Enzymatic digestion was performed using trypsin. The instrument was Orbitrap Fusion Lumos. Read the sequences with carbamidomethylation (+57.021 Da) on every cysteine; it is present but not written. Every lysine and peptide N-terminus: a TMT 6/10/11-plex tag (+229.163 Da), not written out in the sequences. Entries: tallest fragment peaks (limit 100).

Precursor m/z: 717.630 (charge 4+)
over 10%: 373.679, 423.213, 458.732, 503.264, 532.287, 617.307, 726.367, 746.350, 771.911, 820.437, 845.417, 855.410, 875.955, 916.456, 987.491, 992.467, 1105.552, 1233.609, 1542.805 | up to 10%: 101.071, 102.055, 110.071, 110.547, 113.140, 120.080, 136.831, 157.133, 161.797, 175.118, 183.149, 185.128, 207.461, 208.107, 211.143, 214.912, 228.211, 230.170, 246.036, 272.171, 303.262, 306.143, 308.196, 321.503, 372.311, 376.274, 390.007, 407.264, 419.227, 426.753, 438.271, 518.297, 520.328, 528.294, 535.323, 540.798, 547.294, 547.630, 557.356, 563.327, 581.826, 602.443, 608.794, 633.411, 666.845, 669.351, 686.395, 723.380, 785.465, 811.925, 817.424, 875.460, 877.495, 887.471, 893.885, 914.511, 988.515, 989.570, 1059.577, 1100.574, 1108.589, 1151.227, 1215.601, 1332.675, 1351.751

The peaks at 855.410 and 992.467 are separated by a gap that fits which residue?
Delta = 137.057; match: histidine (H) (residue mass 137.059).

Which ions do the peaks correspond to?
- 101.071: immonium Q
- 102.055: immonium E
- 110.071: immonium H
- 157.133: int(AL-CO)
- 175.118: y1
- 183.149: int(PL-CO)
- 185.128: int(AL)
- 211.143: int(PL)
- 230.170: intact tag
- 272.171: y2
- 308.196: int(PPL)
- 407.264: int(PPLV)
- 438.271: int(PLVQ)
- 503.264: b3
- 532.287: y4
- 535.323: int(PPLVQ)
- 547.294: y14+++
- 547.630: y14+++ isotope
- 608.794: y10-NH3++
- 617.307: b4
- 666.845: y11++
- 669.351: y5
- 723.380: y12++
- 726.367: y6
- 746.350: b5
- 771.911: y13++
- 811.925: y14-NH3++
- 817.424: a6
- 820.437: y14++
- 845.417: b6
- 855.410: y7
- 875.460: y15-H2O++
- 875.955: y15-NH3++
- 916.456: b7
- 987.491: b8
- 992.467: y8
- 1100.574: b9
- 1105.552: y9
- 1215.601: y10-H2O
- 1233.609: y10
- 1332.675: y11
- 1542.805: y13

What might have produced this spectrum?
GTDNEVAALQPPLVQLHEGHPYPR - 99%

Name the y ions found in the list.
y1, y2, y4, y5, y6, y7, y8, y9, y10, y11, y12, y13 and y14.

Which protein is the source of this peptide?
Thrombospondin-like N-terminal domain-containing protein (COL18A1, A0ABI7ZPG2), residues 1231 to 1254.